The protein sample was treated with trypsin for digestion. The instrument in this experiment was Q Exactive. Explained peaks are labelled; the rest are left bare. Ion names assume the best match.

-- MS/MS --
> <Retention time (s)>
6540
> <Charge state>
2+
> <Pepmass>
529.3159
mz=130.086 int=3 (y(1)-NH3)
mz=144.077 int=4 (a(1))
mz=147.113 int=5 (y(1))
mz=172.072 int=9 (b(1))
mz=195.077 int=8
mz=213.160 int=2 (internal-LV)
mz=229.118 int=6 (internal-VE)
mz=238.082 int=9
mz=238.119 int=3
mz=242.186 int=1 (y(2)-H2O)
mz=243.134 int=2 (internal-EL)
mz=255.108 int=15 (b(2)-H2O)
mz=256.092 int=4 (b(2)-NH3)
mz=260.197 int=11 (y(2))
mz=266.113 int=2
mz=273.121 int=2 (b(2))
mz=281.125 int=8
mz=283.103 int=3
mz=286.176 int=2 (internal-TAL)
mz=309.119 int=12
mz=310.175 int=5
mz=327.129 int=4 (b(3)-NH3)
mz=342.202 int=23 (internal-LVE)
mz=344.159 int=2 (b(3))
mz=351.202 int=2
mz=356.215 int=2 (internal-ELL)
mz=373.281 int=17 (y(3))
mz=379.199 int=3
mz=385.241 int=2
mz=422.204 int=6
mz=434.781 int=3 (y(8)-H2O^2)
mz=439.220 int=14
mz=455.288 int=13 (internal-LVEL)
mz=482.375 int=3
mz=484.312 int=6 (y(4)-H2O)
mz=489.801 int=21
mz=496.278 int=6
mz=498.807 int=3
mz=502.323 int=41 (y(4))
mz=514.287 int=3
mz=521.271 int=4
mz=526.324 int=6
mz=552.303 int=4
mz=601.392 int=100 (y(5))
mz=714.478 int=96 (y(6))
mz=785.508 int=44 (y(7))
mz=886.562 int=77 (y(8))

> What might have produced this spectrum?
[Carbamyl]-QTALVELLK
Match probability: 0.90

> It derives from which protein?
Albumin (ALB, P02769, Bos taurus), residues 549 to 557.

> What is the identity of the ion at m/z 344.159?
m/z 344.159 is identified as b(3), representing the first 3 residues (QTA), charge 1+.

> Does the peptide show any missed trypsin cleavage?
It has none.